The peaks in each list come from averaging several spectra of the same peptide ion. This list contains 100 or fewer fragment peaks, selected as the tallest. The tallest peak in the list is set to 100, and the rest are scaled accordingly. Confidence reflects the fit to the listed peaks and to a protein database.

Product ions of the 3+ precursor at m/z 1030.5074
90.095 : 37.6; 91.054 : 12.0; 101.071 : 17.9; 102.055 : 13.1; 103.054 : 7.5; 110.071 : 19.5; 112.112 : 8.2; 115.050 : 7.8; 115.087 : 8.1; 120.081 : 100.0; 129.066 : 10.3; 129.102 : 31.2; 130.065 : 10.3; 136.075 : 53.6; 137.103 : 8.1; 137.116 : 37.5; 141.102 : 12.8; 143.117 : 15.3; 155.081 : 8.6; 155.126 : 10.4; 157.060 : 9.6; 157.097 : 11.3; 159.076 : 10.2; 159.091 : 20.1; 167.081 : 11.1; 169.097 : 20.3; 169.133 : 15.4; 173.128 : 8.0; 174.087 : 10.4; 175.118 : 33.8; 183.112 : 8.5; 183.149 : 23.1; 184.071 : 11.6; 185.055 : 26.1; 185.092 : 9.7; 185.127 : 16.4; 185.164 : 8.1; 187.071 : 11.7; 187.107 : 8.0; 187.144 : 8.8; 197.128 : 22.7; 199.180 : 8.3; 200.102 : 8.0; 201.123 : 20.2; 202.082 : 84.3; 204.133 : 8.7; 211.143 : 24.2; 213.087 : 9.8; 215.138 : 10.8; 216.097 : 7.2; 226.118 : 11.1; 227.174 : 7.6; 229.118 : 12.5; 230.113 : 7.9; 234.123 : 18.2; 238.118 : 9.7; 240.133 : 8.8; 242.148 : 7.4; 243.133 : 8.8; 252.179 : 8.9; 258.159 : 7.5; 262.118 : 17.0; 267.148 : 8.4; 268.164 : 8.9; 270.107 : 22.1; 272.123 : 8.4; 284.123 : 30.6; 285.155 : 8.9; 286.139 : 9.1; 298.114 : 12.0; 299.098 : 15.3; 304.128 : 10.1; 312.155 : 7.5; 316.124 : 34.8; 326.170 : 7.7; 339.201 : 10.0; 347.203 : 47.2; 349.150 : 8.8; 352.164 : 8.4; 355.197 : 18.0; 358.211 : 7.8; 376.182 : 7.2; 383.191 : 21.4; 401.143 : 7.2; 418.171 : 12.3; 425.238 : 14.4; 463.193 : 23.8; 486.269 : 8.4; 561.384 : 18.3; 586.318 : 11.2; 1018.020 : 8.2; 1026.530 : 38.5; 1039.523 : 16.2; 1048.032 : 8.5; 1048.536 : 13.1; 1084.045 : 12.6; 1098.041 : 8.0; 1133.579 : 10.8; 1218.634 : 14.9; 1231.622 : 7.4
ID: NSNFFGLVD[Carboxy]GLNFAVQYLGKNERDTAR
Confidence: possible
Fragment annotation: 175.118 = y1, 347.203 = y3, 1026.530 = y18(2+), 202.082 = b2, 316.124 = b3, 463.193 = b4, 1018.020 = y18-NH3(2+), 1231.622 = y22-H2O(2+), 184.071 = b2-H2O, 185.055 = b2-NH3, 298.114 = b3-H2O, 299.098 = b3-NH3, 174.087 = a2, 285.155 = internal GLN, 349.150 = internal SNF, 352.164 = internal FFG, 101.071 = imm Q, 102.055 = imm E, 120.081 = imm F, 136.075 = imm Y

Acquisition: Sample: Escherichia coli. The fragments were produced by HCD.